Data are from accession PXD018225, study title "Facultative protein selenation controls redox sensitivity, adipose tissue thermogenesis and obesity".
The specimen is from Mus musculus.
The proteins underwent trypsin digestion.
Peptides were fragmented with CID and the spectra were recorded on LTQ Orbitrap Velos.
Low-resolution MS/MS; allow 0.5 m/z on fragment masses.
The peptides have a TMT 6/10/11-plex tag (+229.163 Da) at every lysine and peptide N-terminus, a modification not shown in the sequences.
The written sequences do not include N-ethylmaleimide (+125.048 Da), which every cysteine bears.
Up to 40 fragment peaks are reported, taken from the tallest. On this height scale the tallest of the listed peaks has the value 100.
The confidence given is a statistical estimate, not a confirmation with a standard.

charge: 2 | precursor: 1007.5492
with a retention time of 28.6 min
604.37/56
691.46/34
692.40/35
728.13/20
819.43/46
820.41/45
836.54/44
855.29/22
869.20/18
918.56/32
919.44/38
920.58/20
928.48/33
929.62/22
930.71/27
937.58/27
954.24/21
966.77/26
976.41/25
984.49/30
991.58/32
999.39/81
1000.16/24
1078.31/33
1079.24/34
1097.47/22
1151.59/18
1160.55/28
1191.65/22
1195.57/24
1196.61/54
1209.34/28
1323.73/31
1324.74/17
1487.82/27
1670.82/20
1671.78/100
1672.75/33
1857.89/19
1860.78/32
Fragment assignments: 999.39 -> parent-NH3++ | 604.37 -> y2 | 819.43 -> y4 | 691.46 -> y3 | 918.56 -> y5 | 1323.73 -> b10 | 1195.57 -> b9 | 1670.82 -> y12 | 1324.74 -> b10 isotope
Rank 1: NPSAQQQLVQSCK
Confidence in the match: 99%
Calculated monoisotopic mass: 2013.0719 Da; Intensity explained: 26%; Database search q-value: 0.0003; Taxon: Mus musculus; Precursor neutral mass: 2013.084 Da